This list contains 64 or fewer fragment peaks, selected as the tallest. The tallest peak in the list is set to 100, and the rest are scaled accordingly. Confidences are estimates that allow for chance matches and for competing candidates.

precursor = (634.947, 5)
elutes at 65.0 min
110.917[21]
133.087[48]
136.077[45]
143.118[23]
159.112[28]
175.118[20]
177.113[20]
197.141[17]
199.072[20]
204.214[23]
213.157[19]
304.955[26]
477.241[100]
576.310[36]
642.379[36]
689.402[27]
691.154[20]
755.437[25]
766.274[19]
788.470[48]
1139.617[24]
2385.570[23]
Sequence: TRKPFQSVIADTGISVSEIDHVVLVGGSTR picked at isotope +2 [tentative]
Precursor neutral mass: 3169.699 Da (M+2 peak)
Labelled peaks: {"175.118": "y1", "477.241": "y5", "576.310": "y6", "689.402": "y7", "788.470": "y8", "1139.617": "y11"}

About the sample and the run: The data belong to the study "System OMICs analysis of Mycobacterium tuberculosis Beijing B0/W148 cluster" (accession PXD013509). Biological source: Mycobacterium tuberculosis. Protease for the digest: trypsin. The spectra were recorded on Q Exactive.